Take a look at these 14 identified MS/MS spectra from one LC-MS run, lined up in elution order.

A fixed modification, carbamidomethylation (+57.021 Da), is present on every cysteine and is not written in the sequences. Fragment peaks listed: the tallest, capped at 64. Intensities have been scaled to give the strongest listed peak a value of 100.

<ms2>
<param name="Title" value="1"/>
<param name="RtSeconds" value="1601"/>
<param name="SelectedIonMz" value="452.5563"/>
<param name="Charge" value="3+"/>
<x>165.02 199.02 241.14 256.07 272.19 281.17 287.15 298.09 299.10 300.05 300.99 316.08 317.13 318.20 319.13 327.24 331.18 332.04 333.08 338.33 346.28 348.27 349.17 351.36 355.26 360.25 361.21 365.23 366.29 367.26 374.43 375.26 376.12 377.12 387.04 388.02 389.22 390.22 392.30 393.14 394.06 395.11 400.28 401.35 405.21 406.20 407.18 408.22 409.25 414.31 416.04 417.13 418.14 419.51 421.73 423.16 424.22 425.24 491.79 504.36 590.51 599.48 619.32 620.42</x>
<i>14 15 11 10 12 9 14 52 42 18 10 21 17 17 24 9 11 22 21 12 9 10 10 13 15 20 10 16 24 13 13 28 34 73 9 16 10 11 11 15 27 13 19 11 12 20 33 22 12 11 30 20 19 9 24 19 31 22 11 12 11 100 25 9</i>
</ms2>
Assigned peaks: {"y3": 375.26, "y4": 504.36, "y10++": 599.48, "y5": 619.32, "y5 13C": 620.42}
Ranked matches:
- GTSQHILDEAER	0.99

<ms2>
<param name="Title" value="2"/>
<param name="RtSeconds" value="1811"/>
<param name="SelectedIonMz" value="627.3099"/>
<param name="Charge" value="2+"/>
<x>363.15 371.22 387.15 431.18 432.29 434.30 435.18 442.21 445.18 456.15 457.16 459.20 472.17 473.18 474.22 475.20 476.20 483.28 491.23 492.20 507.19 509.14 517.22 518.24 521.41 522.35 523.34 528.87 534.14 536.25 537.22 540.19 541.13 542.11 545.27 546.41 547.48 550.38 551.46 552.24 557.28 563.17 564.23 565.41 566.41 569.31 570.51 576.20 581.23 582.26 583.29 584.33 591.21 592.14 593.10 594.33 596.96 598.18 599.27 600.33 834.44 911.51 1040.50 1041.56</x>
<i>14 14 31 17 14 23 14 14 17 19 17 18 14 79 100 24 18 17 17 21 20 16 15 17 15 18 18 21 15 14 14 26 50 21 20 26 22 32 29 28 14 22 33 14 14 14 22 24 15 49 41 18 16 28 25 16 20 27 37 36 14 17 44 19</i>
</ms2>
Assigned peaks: {"y3": 363.15, "y4": 434.30, "y10++": 570.51, "y8": 911.51, "y9": 1040.50, "y9 13C": 1041.56}
Ranked matches:
- NVENSYIATSR	0.90

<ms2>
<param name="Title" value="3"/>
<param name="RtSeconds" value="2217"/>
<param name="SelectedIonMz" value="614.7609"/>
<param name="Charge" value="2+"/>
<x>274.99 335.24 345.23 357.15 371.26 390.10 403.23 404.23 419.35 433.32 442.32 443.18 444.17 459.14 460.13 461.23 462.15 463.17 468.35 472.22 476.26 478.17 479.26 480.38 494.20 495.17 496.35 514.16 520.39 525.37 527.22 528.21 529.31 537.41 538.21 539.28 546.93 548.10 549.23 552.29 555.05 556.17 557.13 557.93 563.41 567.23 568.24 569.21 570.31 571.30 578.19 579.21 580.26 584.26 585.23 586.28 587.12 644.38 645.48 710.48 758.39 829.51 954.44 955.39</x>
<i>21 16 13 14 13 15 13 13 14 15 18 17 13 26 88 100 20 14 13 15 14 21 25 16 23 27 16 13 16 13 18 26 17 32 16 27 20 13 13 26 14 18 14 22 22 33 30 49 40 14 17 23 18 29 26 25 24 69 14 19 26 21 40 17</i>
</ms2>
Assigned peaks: {"b2": 274.99, "y3": 335.24, "b3": 390.10, "y9++": 557.93, "y5": 563.41, "y6": 710.48, "y8": 954.44, "y8 13C": 955.39}
Ranked matches:
- NCDEFDITSK	0.90

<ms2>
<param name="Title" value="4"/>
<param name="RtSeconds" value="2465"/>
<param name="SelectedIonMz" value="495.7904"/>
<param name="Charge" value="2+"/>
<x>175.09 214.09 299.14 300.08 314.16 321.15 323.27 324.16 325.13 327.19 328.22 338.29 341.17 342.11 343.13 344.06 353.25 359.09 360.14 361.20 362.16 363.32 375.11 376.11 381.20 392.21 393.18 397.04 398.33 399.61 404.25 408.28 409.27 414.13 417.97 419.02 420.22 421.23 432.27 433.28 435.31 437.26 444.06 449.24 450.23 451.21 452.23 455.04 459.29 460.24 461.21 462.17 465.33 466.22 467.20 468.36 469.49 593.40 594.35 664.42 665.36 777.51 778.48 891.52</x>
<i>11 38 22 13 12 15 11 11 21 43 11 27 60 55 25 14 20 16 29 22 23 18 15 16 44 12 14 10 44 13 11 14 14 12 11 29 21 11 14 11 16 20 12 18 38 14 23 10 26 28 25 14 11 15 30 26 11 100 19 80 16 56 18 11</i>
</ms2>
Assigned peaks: {"y1": 175.09, "b2": 214.09, "y2-NH3": 321.15, "b3": 327.19, "y2": 338.29, "b4": 398.33, "y3": 437.26, "y5": 593.40, "y5 13C": 594.35, "y6": 664.42, "y6 13C": 665.36, "y7": 777.51, "y7 13C": 778.48, "y8": 891.52}
Ranked matches:
- VNLAVGVYR	0.99

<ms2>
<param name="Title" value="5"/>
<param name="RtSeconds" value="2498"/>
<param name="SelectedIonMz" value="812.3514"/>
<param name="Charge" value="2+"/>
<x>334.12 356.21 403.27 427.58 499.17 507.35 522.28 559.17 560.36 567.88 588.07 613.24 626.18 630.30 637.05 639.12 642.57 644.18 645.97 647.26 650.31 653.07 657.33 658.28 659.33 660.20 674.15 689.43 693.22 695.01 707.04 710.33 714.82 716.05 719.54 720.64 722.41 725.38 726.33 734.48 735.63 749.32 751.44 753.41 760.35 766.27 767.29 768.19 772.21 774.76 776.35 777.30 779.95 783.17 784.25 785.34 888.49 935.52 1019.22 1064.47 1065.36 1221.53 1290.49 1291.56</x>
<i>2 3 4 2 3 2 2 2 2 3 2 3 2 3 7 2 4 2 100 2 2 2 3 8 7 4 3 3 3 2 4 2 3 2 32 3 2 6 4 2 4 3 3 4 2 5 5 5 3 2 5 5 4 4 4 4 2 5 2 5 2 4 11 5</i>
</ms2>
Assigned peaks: {"b3": 334.12, "b5": 560.36, "y11++": 645.97, "b6": 689.43, "y6 or y12++": 719.54, "y8": 935.52, "y9": 1064.47, "b11": 1221.53, "y11": 1290.49, "y11 13C": 1291.56}
Ranked matches:
- DAFPEEESCGVVER	0.90

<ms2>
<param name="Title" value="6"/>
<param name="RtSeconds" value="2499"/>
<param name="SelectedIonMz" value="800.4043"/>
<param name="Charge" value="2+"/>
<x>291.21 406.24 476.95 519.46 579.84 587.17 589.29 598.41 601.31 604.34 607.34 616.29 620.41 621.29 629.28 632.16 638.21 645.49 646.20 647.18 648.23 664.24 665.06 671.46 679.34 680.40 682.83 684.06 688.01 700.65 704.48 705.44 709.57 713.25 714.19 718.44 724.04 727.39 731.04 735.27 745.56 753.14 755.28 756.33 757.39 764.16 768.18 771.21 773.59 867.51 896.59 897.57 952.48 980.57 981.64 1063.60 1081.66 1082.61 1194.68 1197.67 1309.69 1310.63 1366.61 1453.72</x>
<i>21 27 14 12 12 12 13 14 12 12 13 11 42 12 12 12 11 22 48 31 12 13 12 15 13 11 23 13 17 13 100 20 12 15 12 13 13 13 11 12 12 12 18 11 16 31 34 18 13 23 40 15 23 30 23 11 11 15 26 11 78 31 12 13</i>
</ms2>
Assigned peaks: {"y3": 291.21, "y4": 406.24, "y5": 519.46, "b5": 589.29, "y6": 620.41, "y6 13C": 621.29, "b6": 704.48, "b6 13C": 705.44, "b7": 867.51, "y8": 896.59, "y8 13C": 897.57, "b8": 980.57, "b8 13C": 981.64, "b9-H2O": 1063.60, "b9": 1081.66, "b10": 1194.68, "y11": 1197.67, "b11": 1309.69, "b11 13C": 1310.63, "b12": 1366.61, "b13": 1453.72}
Ranked matches:
- VFREGDYITLDGSK	0.99

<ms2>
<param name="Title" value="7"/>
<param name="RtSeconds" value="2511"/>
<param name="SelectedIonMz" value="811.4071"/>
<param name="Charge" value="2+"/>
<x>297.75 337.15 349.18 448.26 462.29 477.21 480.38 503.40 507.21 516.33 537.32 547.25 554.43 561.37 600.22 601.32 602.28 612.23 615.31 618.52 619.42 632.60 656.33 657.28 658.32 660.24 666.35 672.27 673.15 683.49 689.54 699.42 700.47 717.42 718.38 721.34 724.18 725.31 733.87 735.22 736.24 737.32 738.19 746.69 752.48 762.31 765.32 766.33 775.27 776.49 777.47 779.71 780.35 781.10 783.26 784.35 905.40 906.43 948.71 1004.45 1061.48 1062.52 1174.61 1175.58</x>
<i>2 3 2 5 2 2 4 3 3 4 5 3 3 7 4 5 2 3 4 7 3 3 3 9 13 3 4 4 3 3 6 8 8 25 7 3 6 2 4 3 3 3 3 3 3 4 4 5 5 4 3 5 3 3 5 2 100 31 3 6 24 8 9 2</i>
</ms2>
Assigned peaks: {"b4": 448.26, "b5": 561.37, "b6-NH3": 601.32, "b6-NH3 13C": 602.28, "y6": 666.35, "b7-H2O": 699.42, "b7": 717.42, "b7 13C": 718.38, "y7": 737.32, "y9": 905.40, "y9 13C": 906.43, "y10": 1004.45, "y11": 1061.48, "y11 13C": 1062.52, "y12": 1174.61, "y12 13C": 1175.58}
Ranked matches:
- VGYQLGVPAASDESTK	0.90

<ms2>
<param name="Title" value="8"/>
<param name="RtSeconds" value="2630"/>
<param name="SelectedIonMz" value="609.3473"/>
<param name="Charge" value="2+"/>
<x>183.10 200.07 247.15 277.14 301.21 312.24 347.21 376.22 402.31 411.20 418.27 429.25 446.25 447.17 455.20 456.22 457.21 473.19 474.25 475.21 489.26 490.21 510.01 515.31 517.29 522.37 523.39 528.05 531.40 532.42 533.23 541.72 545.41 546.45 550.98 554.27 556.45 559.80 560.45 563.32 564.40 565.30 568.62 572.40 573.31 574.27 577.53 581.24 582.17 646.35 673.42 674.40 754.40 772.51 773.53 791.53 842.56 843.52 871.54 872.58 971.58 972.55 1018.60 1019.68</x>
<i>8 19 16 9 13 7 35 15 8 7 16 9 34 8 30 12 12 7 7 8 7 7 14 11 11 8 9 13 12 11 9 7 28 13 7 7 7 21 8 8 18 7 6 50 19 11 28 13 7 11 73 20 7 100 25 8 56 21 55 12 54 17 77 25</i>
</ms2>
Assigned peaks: {"b2-NH3": 183.10, "b2": 200.07, "y3": 301.21, "b3": 347.21, "a4": 418.27, "b4-NH3": 429.25, "b4": 446.25, "b4 13C": 447.17, "y10++": 510.01, "y5": 515.31, "a5": 517.29, "b5": 545.41, "b5 13C": 546.45, "y6-H2O": 554.27, "y6": 572.40, "y6 13C": 573.31, "b6": 646.35, "y7": 673.42, "y7 13C": 674.40, "y8-H2O": 754.40, "y8": 772.51, "y8 13C": 773.53, "y9": 871.54, "y9 13C": 872.58, "y10": 1018.60, "y10 13C": 1019.68}
Ranked matches:
- AQFVVTGTLGPK	0.99

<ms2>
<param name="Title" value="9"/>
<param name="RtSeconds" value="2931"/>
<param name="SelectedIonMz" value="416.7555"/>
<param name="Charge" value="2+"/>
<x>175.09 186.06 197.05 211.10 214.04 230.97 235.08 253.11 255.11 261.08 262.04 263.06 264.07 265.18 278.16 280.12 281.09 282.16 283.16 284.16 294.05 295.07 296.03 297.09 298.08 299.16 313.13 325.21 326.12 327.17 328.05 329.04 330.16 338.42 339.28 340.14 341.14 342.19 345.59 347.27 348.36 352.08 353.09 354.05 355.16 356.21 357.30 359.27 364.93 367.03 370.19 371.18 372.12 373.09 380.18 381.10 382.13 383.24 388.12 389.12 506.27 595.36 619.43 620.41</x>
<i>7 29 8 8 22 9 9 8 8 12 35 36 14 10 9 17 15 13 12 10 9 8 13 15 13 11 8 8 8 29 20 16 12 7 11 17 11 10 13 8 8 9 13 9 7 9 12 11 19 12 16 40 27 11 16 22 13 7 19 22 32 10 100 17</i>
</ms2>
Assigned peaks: {"y1": 175.09, "a2": 186.06, "b2-NH3": 197.05, "b2": 214.04, "b3": 327.17, "y3": 359.27, "y4": 506.27, "y5": 619.43, "y5 13C": 620.41}
Ranked matches:
- NVLFALR	0.90

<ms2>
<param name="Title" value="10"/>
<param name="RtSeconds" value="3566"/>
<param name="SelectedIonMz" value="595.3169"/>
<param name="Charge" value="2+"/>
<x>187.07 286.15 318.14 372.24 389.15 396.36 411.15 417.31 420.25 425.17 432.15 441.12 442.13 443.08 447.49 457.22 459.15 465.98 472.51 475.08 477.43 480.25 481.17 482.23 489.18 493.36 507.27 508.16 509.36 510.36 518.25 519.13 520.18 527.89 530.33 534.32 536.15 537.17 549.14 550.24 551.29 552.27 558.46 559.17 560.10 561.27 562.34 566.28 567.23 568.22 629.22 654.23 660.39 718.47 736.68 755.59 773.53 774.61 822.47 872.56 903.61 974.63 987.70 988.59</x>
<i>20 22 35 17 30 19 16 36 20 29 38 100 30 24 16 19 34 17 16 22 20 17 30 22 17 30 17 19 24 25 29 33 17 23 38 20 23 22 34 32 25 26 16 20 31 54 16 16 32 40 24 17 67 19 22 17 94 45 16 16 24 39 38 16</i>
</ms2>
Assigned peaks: {"b3": 318.14, "a4": 389.15, "b4": 417.31, "y3": 432.15, "b5": 530.33, "y9++": 560.10, "y4": 561.27, "y4 13C": 562.34, "b6": 629.22, "y5": 660.39, "y6": 773.53, "y6 13C": 774.61, "y7": 872.56, "y8": 987.70, "y8 13C": 988.59}
Ranked matches:
- AMDVIVEWVK	0.99

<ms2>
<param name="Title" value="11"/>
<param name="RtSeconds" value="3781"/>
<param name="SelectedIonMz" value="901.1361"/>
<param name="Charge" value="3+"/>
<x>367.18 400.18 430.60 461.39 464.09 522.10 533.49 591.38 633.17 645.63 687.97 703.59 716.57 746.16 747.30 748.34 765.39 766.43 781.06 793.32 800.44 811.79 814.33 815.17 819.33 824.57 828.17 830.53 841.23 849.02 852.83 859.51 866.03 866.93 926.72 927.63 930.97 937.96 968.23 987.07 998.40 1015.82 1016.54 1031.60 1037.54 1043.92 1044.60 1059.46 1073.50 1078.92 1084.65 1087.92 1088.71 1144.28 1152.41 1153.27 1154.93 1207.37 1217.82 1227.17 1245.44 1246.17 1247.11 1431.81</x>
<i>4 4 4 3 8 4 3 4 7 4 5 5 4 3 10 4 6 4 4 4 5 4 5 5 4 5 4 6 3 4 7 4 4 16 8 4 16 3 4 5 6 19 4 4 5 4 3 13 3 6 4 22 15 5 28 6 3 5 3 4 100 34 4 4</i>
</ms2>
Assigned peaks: {"y9++": 464.09, "y6": 645.63, "y13++": 716.57, "y16++": 866.03, "y9": 926.72, "y9 13C": 927.63, "y17++": 930.97, "y18++": 987.07, "y19++": 1015.82, "y20++": 1059.46, "b11": 1084.65, "y21++": 1087.92, "y22++": 1152.41, "y24++": 1245.44, "y13": 1431.81}
Ranked matches:
- LVGEEGSGLELDAENFDPAILGTVKK	0.90

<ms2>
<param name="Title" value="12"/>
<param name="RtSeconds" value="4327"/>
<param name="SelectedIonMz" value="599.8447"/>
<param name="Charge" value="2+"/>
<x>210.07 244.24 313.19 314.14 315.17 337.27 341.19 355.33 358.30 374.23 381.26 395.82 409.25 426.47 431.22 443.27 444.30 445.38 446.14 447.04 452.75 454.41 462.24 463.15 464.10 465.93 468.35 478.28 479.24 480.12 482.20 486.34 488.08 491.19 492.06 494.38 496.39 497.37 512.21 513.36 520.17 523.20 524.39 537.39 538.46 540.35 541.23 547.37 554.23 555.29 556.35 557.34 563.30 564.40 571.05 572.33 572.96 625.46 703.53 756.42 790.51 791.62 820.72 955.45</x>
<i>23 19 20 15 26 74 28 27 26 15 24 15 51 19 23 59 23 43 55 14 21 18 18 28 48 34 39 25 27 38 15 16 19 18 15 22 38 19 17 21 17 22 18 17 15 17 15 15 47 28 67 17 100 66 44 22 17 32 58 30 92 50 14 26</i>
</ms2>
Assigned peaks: {"y2": 244.24, "y3": 315.17, "a4": 381.26, "y7++": 395.82, "b4": 409.25, "y4": 443.27, "y4 13C": 444.30, "b5-H2O": 478.28, "b5-NH3": 479.24, "b5": 496.39, "y5": 556.35, "y5 13C": 557.34, "y6": 703.53, "b7": 756.42, "y7": 790.51, "y7 13C": 791.62, "b9": 955.45}
Ranked matches:
- [-17.0265]-QIALSFIQAPK	0.99

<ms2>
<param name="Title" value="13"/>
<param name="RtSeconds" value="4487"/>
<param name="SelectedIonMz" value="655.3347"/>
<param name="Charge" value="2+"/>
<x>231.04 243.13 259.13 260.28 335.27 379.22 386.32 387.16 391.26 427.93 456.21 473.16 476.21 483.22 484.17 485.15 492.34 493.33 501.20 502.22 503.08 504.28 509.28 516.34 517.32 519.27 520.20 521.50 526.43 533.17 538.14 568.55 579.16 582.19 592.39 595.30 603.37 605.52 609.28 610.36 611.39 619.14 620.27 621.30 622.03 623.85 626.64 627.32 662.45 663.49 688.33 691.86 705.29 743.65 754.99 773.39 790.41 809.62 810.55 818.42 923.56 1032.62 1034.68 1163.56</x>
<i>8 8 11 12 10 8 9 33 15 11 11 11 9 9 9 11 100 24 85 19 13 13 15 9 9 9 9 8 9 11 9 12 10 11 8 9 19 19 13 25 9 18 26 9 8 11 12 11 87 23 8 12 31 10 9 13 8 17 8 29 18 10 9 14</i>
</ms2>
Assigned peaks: {"a2": 231.04, "b2": 259.13, "y2": 260.28, "b3": 387.16, "y3": 391.26, "a4": 473.16, "b4-H2O": 483.22, "b4-NH3": 484.17, "y4": 492.34, "y4 13C": 493.33, "b4": 501.20, "b4 13C": 502.22, "y9++": 526.43, "y5": 605.52, "y6": 662.45, "y6 13C": 663.49, "b6-NH3": 688.33, "b6": 705.29, "a7": 790.41, "y7": 809.62, "y7 13C": 810.55, "b7": 818.42, "y8": 923.56, "b10": 1163.56}
Ranked matches:
- [-17.0265]-QFQNFGITMLK	0.99

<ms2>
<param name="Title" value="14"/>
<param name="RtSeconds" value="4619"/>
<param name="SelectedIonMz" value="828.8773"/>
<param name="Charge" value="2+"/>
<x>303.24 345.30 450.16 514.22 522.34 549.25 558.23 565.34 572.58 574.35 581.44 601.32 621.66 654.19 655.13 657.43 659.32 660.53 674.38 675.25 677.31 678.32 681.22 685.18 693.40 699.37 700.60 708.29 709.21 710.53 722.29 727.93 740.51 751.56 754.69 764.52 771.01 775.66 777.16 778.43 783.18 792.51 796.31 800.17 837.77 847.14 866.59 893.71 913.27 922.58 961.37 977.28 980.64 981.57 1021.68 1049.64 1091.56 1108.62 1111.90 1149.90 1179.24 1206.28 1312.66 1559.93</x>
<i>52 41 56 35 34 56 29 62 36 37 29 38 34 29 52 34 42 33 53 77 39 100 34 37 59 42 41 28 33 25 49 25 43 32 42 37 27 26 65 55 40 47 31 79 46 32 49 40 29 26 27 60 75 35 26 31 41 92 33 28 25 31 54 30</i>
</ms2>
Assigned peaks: {"b2": 303.24, "y3": 345.30, "b3": 450.16, "b4": 549.25, "y5": 565.34, "b5-H2O": 659.32, "b5": 677.31, "y7": 866.59, "y8": 980.64, "y8 13C": 981.57, "y9": 1108.62, "b10": 1312.66}
Ranked matches:
- [+42.0106]-MEFVQNWDGYAVR	0.99

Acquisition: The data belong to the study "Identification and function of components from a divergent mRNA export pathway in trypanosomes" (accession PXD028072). The sample was taken from Trypanosoma cruzi Dm28c. Recorded for this sample: strain: Dm28c; genotype: wild type. The sample was digested using trypsin. The data come from LTQ Orbitrap XL ETD. Expect fragment mass errors of up to 0.5 m/z.